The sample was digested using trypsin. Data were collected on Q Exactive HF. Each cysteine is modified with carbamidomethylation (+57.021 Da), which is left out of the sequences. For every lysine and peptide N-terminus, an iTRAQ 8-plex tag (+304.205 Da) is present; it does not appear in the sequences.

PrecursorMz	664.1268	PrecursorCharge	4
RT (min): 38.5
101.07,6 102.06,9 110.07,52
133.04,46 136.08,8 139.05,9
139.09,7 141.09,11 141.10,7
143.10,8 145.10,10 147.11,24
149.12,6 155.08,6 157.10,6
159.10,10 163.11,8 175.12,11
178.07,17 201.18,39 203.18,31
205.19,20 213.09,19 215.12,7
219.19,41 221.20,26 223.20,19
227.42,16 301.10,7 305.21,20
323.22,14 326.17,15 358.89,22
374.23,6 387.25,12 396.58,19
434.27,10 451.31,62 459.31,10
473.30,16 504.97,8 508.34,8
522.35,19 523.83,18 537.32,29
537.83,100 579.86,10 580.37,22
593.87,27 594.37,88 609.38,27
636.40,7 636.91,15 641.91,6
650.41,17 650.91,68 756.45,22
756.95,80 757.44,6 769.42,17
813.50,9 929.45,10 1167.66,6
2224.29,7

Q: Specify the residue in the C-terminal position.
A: Lysine, i.e. K.

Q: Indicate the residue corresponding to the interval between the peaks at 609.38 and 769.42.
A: They sit 160.04 apart, and that matches cysteine (C) with carbamidomethylation (residue mass 160.03).

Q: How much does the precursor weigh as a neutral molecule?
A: Take the m/z, subtract 1.00728, multiply what remains by 4, and you get 2652.478 Da.

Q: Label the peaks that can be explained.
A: 451.31 [y1], 522.35 [y2], 609.38 [y3], 769.42 [y4], 929.45 [y5], 473.30 [b3++], 537.83 [b4++], 358.89 [b4+++], 594.37 [b5++], 396.58 [b5+++], 650.91 [b6++], 434.27 [b6+++], 756.95 [b8++], 504.97 [b8+++], 213.09 [internal-PD], 102.06 [imm(E)], 110.07 [imm(H)], 133.04 [imm(C(cam))], 305.21 [cleaved tag]

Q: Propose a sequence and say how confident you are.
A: KAHEILPDLVCCSAK
Conf.: 0.99
Also possible: nothing close

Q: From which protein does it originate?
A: T-complex protein 1 subunit theta (CCT8, A0A452F2N4), residues 138 to 152.

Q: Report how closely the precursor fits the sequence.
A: The computed m/z is 664.1288; the error is therefore -3.0 ppm.